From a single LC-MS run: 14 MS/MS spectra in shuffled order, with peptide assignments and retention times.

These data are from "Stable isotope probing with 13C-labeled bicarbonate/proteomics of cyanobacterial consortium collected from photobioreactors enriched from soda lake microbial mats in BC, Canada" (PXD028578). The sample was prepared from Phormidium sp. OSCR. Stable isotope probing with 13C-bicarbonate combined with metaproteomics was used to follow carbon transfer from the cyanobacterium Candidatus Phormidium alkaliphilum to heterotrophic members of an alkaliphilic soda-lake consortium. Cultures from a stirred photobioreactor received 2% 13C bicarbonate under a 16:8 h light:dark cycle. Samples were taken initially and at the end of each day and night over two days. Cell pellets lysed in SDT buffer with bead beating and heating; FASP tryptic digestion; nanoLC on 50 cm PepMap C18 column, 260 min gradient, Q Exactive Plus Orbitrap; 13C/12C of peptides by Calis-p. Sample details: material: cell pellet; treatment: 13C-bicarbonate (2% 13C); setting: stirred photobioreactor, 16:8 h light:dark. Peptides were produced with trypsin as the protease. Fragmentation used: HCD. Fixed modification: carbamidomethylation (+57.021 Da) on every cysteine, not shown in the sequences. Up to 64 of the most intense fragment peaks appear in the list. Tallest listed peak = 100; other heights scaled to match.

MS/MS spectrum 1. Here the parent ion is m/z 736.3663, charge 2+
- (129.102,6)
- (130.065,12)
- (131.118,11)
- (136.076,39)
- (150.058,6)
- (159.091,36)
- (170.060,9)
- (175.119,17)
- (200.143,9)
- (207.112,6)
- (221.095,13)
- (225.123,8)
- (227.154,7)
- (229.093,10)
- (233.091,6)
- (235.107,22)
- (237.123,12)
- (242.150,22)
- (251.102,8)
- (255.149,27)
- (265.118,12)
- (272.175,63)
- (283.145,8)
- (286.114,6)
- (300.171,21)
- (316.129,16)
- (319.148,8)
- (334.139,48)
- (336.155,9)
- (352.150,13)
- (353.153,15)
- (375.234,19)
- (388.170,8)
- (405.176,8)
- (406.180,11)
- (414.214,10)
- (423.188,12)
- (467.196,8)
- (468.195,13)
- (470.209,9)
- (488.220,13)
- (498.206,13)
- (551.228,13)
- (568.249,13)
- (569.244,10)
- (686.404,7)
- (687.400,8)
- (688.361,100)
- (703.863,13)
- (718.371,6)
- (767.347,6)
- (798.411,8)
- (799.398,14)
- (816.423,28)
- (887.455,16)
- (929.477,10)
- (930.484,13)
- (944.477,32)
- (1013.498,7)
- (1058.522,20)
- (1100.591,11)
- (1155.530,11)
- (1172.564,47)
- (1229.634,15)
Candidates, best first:
- WLNNGAQPTDTVR | 0.99
What each peak is: 159.091 -> imm(W), 175.119 -> y1, 229.093 -> internal NN, 272.175 -> a2, 286.114 -> internal NNG, 300.171 -> b2, 375.234 -> y3, 414.214 -> b3, 568.249 -> b5-NH3, 688.361 -> y6, 767.347 -> b7-NH3, 798.411 -> y7-H2O, 799.398 -> y7-NH3, 816.423 -> y7, 887.455 -> y8, 944.477 -> y9, 1058.522 -> y10, 1155.530 -> y11-NH3, 1172.564 -> y11
tR = 90.6 min

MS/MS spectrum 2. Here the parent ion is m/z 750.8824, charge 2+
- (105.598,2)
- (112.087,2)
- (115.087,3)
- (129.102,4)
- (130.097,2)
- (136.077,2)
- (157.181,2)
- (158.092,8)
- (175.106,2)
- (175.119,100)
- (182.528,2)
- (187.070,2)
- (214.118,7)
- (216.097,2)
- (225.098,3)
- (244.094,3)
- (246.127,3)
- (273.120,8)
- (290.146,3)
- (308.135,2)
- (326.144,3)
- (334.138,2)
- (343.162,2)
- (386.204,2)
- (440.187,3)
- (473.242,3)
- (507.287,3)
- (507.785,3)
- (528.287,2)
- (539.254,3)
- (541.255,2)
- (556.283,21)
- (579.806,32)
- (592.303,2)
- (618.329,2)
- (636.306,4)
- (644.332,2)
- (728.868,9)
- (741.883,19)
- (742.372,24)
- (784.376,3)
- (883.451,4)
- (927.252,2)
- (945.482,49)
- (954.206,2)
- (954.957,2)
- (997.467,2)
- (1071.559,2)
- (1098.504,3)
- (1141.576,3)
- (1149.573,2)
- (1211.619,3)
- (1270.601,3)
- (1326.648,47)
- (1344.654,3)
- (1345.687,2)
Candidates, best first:
- VNEGRPMVNTIDR | 0.99
What each peak is: 112.087 -> imm(R-NH3), 158.092 -> y1-NH3, 175.119 -> y1, 187.070 -> internal EG, 214.118 -> b2, 216.097 -> internal NT, 244.094 -> internal NE, 273.120 -> y2-NH3, 290.146 -> y2, 343.162 -> b3, 386.204 -> y3-NH3, 473.242 -> y8^2+, 528.287 -> a5, 539.254 -> b5-NH3, 541.255 -> b10-NH3^2+, 556.283 -> b5, 579.806 -> y10^2+, 636.306 -> b6-NH3, 644.332 -> y11^2+, 741.883 -> parent-H2O^2+, 742.372 -> parent-NH3^2+, 784.376 -> b7, 883.451 -> b8, 945.482 -> y8, 1141.576 -> y10-NH3, 1211.619 -> b11, 1326.648 -> b12
tR = 65.2 min

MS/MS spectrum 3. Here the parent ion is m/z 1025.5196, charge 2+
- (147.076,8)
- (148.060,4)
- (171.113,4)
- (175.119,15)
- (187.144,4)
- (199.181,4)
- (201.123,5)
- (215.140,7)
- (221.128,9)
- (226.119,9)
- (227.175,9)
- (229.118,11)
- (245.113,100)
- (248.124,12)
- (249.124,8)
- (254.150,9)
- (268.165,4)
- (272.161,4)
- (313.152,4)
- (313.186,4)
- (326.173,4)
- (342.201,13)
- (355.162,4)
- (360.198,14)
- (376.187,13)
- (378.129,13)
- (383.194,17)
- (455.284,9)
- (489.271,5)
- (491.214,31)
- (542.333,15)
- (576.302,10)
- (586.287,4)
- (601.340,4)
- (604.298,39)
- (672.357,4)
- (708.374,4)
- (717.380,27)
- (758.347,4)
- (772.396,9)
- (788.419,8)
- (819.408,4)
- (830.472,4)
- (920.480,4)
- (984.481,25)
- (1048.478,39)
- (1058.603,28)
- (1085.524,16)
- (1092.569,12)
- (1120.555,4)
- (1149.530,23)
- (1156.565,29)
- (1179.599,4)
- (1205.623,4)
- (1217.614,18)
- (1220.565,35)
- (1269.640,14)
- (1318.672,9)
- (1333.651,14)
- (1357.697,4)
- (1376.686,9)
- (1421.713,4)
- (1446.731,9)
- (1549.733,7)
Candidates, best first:
- LDFDLLIATPDM[Oxidation]M[Oxidation]PQVAK | 0.99
What each peak is: 201.123 -> a2, 229.118 -> b2, 342.201 -> internal DLL, 376.187 -> b3, 378.129 -> internal DFD, 455.284 -> internal DLLI, 489.271 -> internal FDLL, 491.214 -> b4, 542.333 -> y5, 576.302 -> a5, 586.287 -> b5-H2O, 604.298 -> b5, 717.380 -> b6, 830.472 -> b7, 984.481 -> y9-CH4SO, 1048.478 -> y9, 1085.524 -> y10-CH4SO, 1149.530 -> y10, 1156.565 -> y11-CH4SO, 1220.565 -> y11, 1333.651 -> y12, 1446.731 -> y13
tR = 197.5 min

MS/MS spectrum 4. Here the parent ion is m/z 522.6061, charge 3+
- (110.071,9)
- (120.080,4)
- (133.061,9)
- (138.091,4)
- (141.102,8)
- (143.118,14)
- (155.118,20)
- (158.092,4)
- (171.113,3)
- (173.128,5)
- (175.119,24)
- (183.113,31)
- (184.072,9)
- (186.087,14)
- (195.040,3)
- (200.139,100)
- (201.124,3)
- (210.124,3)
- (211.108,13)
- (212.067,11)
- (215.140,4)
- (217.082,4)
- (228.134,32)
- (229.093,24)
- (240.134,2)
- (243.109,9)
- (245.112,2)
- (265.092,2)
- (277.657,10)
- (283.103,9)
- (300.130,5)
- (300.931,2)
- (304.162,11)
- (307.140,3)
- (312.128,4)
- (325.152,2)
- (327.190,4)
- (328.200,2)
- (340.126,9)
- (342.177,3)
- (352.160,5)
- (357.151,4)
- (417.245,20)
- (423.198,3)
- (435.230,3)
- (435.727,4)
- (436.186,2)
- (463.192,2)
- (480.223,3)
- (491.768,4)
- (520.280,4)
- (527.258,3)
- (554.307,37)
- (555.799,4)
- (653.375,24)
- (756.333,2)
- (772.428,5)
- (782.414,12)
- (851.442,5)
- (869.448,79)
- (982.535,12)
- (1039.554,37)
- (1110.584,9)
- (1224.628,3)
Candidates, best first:
- NLNNAGISEVHIER | 0.99
What each peak is: 110.071 -> imm(H), 143.118 -> internal GI-CO, 158.092 -> y1-NH3, 171.113 -> internal GI, 173.128 -> internal IS-CO, 175.119 -> y1, 183.113 -> internal IS-H2O, 186.087 -> internal NA, 200.139 -> a2, 201.124 -> internal IS, 210.124 -> b2-H2O, 211.108 -> b2-NH3, 217.082 -> internal SE, 228.134 -> b2, 229.093 -> internal NN, 243.109 -> internal NAG, 277.657 -> y4^2+, 300.130 -> internal NNA, 304.162 -> y2, 325.152 -> b3-NH3, 327.190 -> y5^2+, 342.177 -> b3, 357.151 -> internal NNAG, 417.245 -> y3, 435.230 -> y7^2+, 491.768 -> y8^2+, 520.280 -> y9^2+, 527.258 -> b5, 554.307 -> y4, 555.799 -> y10^2+, 653.375 -> y5, 782.414 -> y6, 851.442 -> y7-H2O, 869.448 -> y7, 982.535 -> y8, 1039.554 -> y9, 1110.584 -> y10, 1224.628 -> y11
tR = 88.3 min

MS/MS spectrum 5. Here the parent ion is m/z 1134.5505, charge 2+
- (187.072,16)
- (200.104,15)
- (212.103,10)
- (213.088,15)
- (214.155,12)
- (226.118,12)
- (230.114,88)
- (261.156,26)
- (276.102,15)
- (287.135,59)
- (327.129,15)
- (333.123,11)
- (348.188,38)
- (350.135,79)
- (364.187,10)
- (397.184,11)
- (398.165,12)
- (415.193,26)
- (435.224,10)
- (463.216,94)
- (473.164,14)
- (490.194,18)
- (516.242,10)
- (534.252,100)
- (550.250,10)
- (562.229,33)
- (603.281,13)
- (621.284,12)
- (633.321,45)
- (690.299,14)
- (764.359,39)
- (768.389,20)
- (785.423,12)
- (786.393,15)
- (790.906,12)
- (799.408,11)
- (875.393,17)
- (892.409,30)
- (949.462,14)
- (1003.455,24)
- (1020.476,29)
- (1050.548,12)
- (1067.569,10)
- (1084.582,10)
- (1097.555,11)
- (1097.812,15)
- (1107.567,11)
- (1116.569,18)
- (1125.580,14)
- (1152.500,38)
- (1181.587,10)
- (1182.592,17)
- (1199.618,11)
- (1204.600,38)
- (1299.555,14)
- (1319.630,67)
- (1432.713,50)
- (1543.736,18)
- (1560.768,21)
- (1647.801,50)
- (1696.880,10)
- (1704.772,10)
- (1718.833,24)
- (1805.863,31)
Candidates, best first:
- GEYLSASQLDALQQMVADSNK | 0.90
What each peak is: 187.072 -> b2, 261.156 -> y2, 287.135 -> internal ASQ, 348.188 -> y3, 350.135 -> b3, 364.187 -> internal YLS, 435.224 -> a4, 463.216 -> b4, 516.242 -> y5-H2O, 534.252 -> y5, 550.250 -> b5, 603.281 -> b6-H2O, 621.284 -> b6, 633.321 -> y6, 764.359 -> y7, 875.393 -> y8-NH3, 949.462 -> b9, 1003.455 -> y9-NH3, 1020.476 -> y9, 1204.600 -> y11, 1319.630 -> y12, 1432.713 -> y13, 1543.736 -> y14-NH3, 1560.768 -> y14, 1647.801 -> y15, 1718.833 -> y16, 1805.863 -> b17
tR = 180.5 min

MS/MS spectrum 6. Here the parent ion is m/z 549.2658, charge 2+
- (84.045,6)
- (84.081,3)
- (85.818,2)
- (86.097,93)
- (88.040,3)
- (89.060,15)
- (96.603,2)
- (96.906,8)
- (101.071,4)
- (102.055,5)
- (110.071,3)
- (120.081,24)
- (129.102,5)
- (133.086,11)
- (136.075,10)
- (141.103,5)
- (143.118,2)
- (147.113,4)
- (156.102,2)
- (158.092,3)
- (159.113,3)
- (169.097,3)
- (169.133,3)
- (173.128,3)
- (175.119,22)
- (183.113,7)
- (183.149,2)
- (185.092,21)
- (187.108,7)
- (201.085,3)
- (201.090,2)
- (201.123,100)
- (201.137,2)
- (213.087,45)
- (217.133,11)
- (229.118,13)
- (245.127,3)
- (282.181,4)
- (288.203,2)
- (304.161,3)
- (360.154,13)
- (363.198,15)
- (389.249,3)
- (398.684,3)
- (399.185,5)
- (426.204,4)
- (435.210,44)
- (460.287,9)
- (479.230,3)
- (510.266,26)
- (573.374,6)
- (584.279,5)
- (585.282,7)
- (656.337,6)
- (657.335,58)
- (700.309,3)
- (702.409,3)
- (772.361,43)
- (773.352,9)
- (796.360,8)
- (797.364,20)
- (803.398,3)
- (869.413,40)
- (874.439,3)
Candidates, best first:
- DLPDFFSTR | 0.99
What each peak is: 86.097 -> imm(L/I), 88.040 -> a1, 120.081 -> imm(F), 158.092 -> y1-NH3, 175.119 -> y1, 185.092 -> internal PD-CO, 201.123 -> a2, 213.087 -> internal PD, 229.118 -> b2, 360.154 -> internal PDF, 363.198 -> y3, 426.204 -> y7-H2O^2+, 435.210 -> y7^2+, 510.266 -> y4, 657.335 -> y5, 772.361 -> y6, 869.413 -> y7
Probable second peptide in the scan: RLQEEFAAELATLR (3+, m/z 549.63): 288.203 -> y2, 389.249 -> y3, 460.287 -> y4, 573.374 -> y5, 656.337 -> b5, 702.409 -> y6, 803.398 -> b6, 874.439 -> b7
tR = 167.7 min

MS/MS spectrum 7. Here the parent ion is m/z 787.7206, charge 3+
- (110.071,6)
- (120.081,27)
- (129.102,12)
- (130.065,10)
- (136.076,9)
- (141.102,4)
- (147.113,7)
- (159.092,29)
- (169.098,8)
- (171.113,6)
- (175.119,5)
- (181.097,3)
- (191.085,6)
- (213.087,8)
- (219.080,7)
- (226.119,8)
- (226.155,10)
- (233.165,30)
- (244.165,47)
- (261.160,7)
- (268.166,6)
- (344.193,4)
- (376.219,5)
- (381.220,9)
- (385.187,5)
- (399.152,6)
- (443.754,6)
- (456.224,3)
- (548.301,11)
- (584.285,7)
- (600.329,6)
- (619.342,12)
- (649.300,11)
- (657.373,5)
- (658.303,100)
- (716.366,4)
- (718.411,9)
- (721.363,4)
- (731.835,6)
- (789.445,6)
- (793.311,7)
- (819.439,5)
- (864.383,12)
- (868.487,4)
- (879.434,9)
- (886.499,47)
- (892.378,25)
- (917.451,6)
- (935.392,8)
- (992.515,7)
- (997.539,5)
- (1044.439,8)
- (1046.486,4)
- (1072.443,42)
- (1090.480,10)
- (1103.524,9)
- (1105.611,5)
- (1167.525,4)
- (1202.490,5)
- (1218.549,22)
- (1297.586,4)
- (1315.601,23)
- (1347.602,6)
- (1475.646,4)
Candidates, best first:
- YDDRDQVPTWAQPAVATATQK | 0.99
What each peak is: 129.102 -> y1-H2O, 136.076 -> imm(Y), 147.113 -> y1, 159.092 -> imm(W), 268.166 -> internal PAV, 376.219 -> y3, 385.187 -> internal PTW, 443.754 -> y9^2+, 456.224 -> internal PTWA, 548.301 -> y5, 584.285 -> internal PTWAQ, 619.342 -> y6, 718.411 -> y7, 789.445 -> y8, 793.311 -> b6, 864.383 -> a7, 868.487 -> y9-H2O, 886.499 -> y9, 892.378 -> b7, 997.539 -> y10-NH3, 1090.480 -> b9, 1347.602 -> b11, 1475.646 -> b12
tR = 129.4 min

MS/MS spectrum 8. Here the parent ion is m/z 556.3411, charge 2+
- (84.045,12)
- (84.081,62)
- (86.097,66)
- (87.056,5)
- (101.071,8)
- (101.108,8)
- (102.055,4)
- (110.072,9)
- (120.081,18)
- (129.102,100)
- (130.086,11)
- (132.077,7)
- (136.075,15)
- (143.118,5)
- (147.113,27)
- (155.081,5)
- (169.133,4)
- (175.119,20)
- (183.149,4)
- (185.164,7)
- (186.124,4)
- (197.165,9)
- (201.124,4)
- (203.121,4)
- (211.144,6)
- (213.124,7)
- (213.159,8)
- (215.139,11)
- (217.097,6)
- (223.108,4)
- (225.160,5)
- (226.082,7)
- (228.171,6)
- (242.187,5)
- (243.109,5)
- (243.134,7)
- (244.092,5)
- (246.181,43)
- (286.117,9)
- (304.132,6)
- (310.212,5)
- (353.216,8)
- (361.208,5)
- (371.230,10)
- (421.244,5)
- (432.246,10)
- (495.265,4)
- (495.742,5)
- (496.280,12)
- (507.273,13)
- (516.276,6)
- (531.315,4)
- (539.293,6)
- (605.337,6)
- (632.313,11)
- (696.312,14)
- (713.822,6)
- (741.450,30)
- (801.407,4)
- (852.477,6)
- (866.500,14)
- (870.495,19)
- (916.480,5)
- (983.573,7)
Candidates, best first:
- KIEPLVADVK | 0.99
What each peak is: 84.045 -> imm(E-H2O), 84.081 -> imm(K-NH3), 86.097 -> imm(L/I), 101.108 -> a1, 102.055 -> imm(E), 129.102 -> y1-H2O, 130.086 -> y1-NH3, 147.113 -> y1, 225.160 -> b2-NH3, 228.171 -> y2-H2O, 242.187 -> b2, 246.181 -> y2, 310.212 -> internal PLV, 353.216 -> b3-H2O, 361.208 -> y3, 371.230 -> b3, 432.246 -> y4, 496.280 -> internal PLVAD, 531.315 -> y5, 741.450 -> y7, 852.477 -> y8-H2O, 866.500 -> b8, 870.495 -> y8, 983.573 -> y9
tR = 81.9 min

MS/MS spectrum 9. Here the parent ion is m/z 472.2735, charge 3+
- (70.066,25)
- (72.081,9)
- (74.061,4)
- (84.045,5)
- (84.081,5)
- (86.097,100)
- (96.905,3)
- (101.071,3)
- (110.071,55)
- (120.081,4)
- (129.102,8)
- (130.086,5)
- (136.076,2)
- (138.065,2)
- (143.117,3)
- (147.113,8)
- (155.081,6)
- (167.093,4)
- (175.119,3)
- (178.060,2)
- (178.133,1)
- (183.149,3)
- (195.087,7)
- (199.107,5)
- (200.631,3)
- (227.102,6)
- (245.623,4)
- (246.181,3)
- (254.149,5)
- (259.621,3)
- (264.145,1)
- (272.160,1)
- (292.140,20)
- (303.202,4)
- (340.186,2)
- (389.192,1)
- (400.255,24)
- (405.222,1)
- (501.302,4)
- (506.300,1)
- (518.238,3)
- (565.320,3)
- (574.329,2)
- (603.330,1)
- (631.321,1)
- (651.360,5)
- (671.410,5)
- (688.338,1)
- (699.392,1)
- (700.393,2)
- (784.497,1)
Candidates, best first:
- LPGHPELGLTPGVK | 0.99
What each peak is: 70.066 -> imm(P), 72.081 -> imm(V), 74.061 -> y1^2+, 84.045 -> imm(E-H2O), 84.081 -> imm(K-NH3), 86.097 -> imm(L/I), 110.071 -> imm(H), 129.102 -> y1-H2O, 130.086 -> y1-NH3, 147.113 -> y1, 155.081 -> internal PG, 167.093 -> internal GH-CO, 183.149 -> a2, 195.087 -> internal GH, 199.107 -> internal TP, 200.631 -> y4^2+, 227.102 -> internal PE, 246.181 -> y2, 254.149 -> internal PGV, 272.160 -> internal GLT, 292.140 -> internal PGH, 303.202 -> y3, 340.186 -> internal PEL, 389.192 -> internal PGHP, 400.255 -> y4, 405.222 -> b4, 501.302 -> y5, 518.238 -> internal PGHPE, 565.320 -> y11-H2O^2+, 574.329 -> y11^2+, 631.321 -> b6, 651.360 -> y13^2+, 671.410 -> y7, 784.497 -> y8
tR = 103.4 min

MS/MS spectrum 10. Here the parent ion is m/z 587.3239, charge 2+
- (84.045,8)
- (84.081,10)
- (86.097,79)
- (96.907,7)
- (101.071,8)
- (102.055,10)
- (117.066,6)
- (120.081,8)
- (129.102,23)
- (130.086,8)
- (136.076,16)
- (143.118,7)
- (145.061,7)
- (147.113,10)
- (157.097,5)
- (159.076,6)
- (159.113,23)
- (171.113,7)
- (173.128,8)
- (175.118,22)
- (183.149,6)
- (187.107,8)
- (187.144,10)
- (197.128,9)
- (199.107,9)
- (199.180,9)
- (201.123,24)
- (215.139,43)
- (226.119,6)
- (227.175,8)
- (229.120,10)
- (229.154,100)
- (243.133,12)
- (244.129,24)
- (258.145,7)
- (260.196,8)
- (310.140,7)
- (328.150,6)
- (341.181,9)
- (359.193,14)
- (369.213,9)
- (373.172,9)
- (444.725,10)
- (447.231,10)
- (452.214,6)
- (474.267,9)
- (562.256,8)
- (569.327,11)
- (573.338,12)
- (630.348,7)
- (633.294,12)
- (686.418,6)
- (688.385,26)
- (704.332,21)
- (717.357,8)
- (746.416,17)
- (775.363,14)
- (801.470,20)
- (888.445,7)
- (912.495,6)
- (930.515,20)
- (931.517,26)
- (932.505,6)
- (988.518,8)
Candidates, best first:
- SGVELTPTELK | 0.99
What each peak is: 84.045 -> imm(E-H2O), 84.081 -> imm(K-NH3), 86.097 -> imm(L/I), 102.055 -> imm(E), 117.066 -> a2, 129.102 -> y1-H2O, 130.086 -> y1-NH3, 145.061 -> b2, 147.113 -> y1, 226.119 -> b3-H2O, 244.129 -> b3, 260.196 -> y2, 310.140 -> internal PTE-H2O, 328.150 -> internal PTE, 373.172 -> b4, 569.327 -> y5-H2O, 688.385 -> y6, 801.470 -> y7, 912.495 -> y8-H2O, 930.515 -> y8
Probable second peptide in the scan: M[Oxidation]KTPLTEAVAAADSQGR (3+, m/z 587.96): 175.118 -> y1, 447.231 -> y4, 562.256 -> y5, 633.294 -> y6, 704.332 -> y7, 888.445 -> b8
tR = 106.1 min

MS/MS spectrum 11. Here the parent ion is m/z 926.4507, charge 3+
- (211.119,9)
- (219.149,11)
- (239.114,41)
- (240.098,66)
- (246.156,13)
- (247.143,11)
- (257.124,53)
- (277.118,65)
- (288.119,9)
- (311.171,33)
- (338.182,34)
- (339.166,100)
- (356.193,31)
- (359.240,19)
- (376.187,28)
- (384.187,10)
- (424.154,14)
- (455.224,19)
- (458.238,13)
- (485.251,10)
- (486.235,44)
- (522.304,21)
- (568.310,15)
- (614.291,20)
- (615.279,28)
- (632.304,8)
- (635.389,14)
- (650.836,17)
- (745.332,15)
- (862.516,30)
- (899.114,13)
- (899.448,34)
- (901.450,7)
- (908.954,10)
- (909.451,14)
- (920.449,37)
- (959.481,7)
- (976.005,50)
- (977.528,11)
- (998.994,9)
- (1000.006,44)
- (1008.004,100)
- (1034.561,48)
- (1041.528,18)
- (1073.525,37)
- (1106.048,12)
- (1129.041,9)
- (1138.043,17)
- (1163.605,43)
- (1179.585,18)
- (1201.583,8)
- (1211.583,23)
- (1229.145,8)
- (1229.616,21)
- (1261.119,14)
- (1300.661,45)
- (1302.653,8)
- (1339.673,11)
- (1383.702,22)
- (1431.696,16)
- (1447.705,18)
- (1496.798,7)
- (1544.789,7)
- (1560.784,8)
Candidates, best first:
- QQVFEMPTGGAAIM[Oxidation]HEGDNLLYLAR | 0.99
What each peak is: 219.149 -> internal VF-CO, 239.114 -> b2-H2O, 240.098 -> b2-NH3, 246.156 -> y2, 247.143 -> internal VF, 257.124 -> b2, 277.118 -> internal FE, 338.182 -> b3-H2O, 339.166 -> b3-NH3, 356.193 -> b3, 359.240 -> y3, 376.187 -> internal VFE, 384.187 -> internal PTGGA, 455.224 -> internal PTGGAA, 485.251 -> b4-H2O, 486.235 -> b4-NH3, 522.304 -> y4, 614.291 -> b5-H2O, 615.279 -> b5-NH3, 632.304 -> b5, 635.389 -> y5, 650.836 -> y11^2+, 745.332 -> b6-H2O, 862.516 -> y7, 908.954 -> y17^2+, 909.451 -> y17^2+ 13C, 920.449 -> parent-H2O^3+, 959.481 -> y18^2+, 976.005 -> y19-CH4SO^2+, 998.994 -> y19-H2O^2+, 1008.004 -> y19^2+, 1034.561 -> y9, 1041.528 -> y20-CH4SO^2+, 1073.525 -> y20^2+, 1106.048 -> y21-CH4SO^2+, 1129.041 -> y21-H2O^2+, 1138.043 -> y21^2+, 1163.605 -> y10, 1179.585 -> y22-CH4SO^2+, 1211.583 -> y22^2+, 1261.119 -> y23^2+, 1300.661 -> y11, 1383.702 -> y12-CH4SO, 1447.705 -> y12, 1560.784 -> y13
tR = 179.3 min

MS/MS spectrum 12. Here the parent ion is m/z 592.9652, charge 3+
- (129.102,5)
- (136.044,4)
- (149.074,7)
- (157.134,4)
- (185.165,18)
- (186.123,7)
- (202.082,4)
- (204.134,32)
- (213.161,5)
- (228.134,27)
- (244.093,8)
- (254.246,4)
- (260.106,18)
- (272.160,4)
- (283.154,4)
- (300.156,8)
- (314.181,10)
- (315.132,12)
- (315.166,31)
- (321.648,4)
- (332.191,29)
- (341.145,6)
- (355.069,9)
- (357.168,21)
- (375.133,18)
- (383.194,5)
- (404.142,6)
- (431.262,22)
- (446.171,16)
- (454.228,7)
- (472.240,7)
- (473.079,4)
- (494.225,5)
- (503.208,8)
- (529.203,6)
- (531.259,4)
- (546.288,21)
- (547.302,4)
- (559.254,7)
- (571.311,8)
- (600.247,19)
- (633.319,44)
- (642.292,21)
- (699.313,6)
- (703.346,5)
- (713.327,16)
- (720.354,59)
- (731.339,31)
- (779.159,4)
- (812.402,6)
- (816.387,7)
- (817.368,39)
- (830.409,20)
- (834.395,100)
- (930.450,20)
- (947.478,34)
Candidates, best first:
- MQDAITAVINSSDVQGK | 0.99
What each peak is: 129.102 -> y1-H2O, 185.165 -> internal VI-CO, 186.123 -> y2-H2O, 202.082 -> internal NS, 204.134 -> y2, 213.161 -> internal VI, 228.134 -> internal IN, 244.093 -> internal QD, 260.106 -> b2, 272.160 -> internal TAV, 300.156 -> internal DAI, 314.181 -> y3-H2O, 315.132 -> internal QDA, 315.166 -> y3-NH3, 332.191 -> y3, 375.133 -> b3, 404.142 -> internal NSSD, 431.262 -> y4, 446.171 -> b4, 531.259 -> a5, 546.288 -> y5, 559.254 -> b5, 633.319 -> y6, 642.292 -> b6-H2O, 703.346 -> a7, 713.327 -> b7-H2O, 720.354 -> y7, 731.339 -> b7, 812.402 -> b8-H2O, 816.387 -> y8-H2O, 817.368 -> y8-NH3, 830.409 -> b8, 834.395 -> y8, 930.450 -> y9-NH3, 947.478 -> y9
tR = 141.5 min

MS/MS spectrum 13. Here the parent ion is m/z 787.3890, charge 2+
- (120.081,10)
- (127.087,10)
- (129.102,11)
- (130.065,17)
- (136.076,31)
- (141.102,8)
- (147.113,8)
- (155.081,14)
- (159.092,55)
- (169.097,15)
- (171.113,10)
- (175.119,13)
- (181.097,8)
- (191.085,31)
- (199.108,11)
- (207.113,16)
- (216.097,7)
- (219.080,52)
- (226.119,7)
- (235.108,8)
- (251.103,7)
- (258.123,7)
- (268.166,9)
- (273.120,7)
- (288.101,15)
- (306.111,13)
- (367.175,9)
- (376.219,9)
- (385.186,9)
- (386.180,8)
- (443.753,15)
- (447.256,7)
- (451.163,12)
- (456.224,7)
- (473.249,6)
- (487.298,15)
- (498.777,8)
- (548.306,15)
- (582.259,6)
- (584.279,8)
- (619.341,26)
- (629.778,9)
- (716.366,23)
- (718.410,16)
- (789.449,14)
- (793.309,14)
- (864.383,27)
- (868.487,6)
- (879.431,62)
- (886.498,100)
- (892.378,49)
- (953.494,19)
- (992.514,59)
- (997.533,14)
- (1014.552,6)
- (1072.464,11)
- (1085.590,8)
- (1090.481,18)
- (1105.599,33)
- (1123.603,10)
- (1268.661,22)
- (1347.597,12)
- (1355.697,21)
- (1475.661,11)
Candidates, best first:
- M[Oxidation]ASYLLYNDQLAR | 0.99
What each peak is: 136.076 -> imm(Y), 155.081 -> b2-CH4SO, 175.119 -> y1, 191.085 -> a2, 219.080 -> b2, 288.101 -> b3-H2O, 306.111 -> b3, 451.163 -> b4-H2O, 487.298 -> y4, 582.259 -> b5, 716.366 -> y6, 879.431 -> y7, 992.514 -> y8, 1105.599 -> y9, 1268.661 -> y10, 1355.697 -> y11
tR = 128.7 min

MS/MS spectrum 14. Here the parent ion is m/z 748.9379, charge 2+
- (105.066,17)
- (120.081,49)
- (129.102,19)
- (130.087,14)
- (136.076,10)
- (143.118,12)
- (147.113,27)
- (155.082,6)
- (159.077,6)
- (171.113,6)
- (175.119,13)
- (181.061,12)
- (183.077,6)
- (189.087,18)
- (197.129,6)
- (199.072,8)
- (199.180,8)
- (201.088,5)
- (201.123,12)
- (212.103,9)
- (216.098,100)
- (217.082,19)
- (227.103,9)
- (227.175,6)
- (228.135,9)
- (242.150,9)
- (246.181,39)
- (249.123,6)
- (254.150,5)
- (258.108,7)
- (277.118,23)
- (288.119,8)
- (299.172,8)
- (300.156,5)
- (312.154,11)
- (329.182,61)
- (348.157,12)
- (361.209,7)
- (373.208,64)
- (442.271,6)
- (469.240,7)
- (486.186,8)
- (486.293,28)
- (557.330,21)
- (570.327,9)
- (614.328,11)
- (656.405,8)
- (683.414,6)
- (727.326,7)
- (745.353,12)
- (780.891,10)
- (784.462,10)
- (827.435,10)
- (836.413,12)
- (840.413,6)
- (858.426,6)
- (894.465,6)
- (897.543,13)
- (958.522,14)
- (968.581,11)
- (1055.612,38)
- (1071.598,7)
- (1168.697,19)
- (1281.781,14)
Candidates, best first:
- SQLLSAIQAVLPEK | 0.98
What each peak is: 129.102 -> y1-H2O, 130.087 -> y1-NH3, 143.118 -> internal AV-CO, 147.113 -> y1, 159.077 -> internal SA, 171.113 -> internal AV, 199.072 -> b2-NH3, 199.180 -> internal LL-CO, 201.123 -> internal LS, 216.098 -> b2, 227.103 -> internal PE, 227.175 -> internal LL, 242.150 -> internal QL, 299.172 -> internal QAV, 312.154 -> b3-NH3, 329.182 -> b3, 373.208 -> y3, 442.271 -> b4, 486.293 -> y4, 656.405 -> y6, 784.462 -> y7, 897.543 -> y8, 968.581 -> y9, 1055.612 -> y10, 1168.697 -> y11, 1281.781 -> y12
tR = 185.0 min